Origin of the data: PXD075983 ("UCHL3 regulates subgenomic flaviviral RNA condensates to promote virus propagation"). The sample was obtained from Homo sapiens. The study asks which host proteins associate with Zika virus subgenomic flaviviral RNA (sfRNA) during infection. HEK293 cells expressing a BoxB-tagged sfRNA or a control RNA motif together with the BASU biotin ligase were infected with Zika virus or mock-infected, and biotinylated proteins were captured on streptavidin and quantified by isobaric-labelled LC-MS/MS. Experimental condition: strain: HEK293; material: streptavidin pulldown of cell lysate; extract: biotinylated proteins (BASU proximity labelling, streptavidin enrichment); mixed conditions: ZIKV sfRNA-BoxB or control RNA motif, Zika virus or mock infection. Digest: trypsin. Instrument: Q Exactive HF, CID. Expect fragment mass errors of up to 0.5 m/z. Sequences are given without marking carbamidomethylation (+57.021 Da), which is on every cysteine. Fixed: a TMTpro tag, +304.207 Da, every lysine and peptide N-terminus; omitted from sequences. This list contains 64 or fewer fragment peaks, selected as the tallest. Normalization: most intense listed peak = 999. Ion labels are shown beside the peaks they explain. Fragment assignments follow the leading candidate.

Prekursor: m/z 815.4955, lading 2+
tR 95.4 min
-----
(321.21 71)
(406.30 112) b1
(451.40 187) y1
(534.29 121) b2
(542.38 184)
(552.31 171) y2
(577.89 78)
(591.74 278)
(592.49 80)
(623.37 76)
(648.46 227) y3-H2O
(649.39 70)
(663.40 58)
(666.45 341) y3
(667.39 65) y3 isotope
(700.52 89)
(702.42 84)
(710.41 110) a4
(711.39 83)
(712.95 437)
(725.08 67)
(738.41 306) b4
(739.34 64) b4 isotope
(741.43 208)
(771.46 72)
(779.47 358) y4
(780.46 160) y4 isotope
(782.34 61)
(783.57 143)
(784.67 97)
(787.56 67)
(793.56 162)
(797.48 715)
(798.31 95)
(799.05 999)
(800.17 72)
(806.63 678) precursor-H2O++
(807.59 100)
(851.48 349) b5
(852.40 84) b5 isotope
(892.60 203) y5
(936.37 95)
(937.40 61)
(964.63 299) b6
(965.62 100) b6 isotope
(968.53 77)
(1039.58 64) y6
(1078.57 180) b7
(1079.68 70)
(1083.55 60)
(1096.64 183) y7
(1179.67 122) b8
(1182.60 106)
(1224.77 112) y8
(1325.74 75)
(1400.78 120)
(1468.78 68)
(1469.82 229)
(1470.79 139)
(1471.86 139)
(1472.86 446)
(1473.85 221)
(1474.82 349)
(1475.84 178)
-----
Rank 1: TQGFILNTK
Confidence: secure, 99%
Not ruled out: -
Mods: only the fixed ones | Molecular formula: C62[13C]14H126N14[15N]4O20 | Precursor error: +1.1 ppm | Bonds covered: 8 of 8 | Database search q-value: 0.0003 | Neutral mass: 1628.976 Da | Order not fixed by the main ion series: none